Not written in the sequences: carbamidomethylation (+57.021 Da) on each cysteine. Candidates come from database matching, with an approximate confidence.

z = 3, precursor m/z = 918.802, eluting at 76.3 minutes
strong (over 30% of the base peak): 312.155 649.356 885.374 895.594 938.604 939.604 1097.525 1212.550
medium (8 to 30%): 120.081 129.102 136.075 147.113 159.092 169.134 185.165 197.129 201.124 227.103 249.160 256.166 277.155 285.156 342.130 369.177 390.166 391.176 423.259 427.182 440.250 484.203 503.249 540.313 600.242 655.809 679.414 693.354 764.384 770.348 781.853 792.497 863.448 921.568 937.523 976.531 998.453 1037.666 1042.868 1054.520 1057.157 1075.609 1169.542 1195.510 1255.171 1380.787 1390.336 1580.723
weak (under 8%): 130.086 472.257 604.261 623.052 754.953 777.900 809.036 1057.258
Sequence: (carb)-DFVDHIDLVDPVDGVVLVDPEYLK [very strong, 99%]
Mods: carbamylation on the N-terminus; Matched intensity: 52%; Cleavages seen: 13 of 23; Source protein: Beta-arrestin-1 (ARRB1, P49407); Precursor neutral mass: 2753.384 Da; Residues the ladder does not order: D1-I6, P11-G14, P20-E21, Y22-L23
Fragment matches:
  120.081 imm F
  129.102 y1-H2O
  130.086 y1-NH3
  136.075 imm Y
  147.113 y1
  256.166 int GVV
  312.155 int VDP
  342.130 int DPE
  369.177 int PVDG
  390.166 int PEY
  423.259 y3
  427.182 int DPVD
  503.249 int PEYL
  649.356 y5
  764.384 y6
  770.348 b6
  781.853 b14-H2O++
  863.448 y7
  885.374 b7
  976.531 y8
  998.453 b8
  1075.609 y9
  1097.525 b9
  1212.550 b10
  1580.723 b14

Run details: The sample was sourced from Homo sapiens. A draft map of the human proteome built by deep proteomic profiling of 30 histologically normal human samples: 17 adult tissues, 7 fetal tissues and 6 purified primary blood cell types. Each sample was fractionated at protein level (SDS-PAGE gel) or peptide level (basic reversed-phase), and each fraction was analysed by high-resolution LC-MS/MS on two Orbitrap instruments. Conditions of this sample: clinical group: histologically normal; time: fetal; material: testis; extract: basic reversed-phase peptide fractionation; method: basic reversed-phase fractionation, LTQ Orbitrap Elite; fraction: 05. Enzymatic digestion was performed using trypsin. Fragmentation | HCD.